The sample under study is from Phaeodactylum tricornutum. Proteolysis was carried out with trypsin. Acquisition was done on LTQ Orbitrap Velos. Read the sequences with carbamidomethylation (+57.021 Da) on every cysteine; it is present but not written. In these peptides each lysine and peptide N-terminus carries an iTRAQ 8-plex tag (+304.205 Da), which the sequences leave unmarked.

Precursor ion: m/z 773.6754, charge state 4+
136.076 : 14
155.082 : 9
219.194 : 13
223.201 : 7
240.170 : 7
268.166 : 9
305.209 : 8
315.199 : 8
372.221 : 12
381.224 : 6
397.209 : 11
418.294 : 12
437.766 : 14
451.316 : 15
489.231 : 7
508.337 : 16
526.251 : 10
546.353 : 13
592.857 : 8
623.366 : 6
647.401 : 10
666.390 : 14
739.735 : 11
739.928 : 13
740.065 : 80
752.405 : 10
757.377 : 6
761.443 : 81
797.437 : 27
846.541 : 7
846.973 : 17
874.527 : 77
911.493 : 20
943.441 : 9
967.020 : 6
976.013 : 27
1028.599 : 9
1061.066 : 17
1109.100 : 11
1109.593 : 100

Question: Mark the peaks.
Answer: y1 +K 451.32, y2 +G 508.34, y3 +D 623.37, y4 +E 752.41, y5(2+) +K 592.86, y6(2+) +F 666.39, y7(2+) +F 739.93, y8(2+) +N[+0.9840] 797.44, y9(2+) +V 846.97, y10(2+) +E 911.49, y11(2+) +E 976.01, y13(2+) +GI 1061.07, y14(2+) +P 1109.59, y14(3+) 740.07, b1 +L 418.29, b3 +GA 546.35, b4 +T 647.40, b5 +N 761.44, b6 +I 874.53, b8 +PG 1028.60, int(PG) 155.08, int(IPG) 268.17, int(PGIE) 397.21, int(PGIEE) 526.25, tag ion 305.21

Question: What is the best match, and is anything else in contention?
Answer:
1. LGATNIPGIEEVN[+0.9840]FFKEDGK: 99%

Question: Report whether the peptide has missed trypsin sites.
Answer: Cleavage was missed after K16, for a total of 1.

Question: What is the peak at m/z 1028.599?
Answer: That peak, m/z 1028.599, is b8: the first 8 residues (LGATNIPG), charge 1+.

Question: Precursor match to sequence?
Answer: The deviation from the calculated m/z of 773.6824 is -9.1 ppm.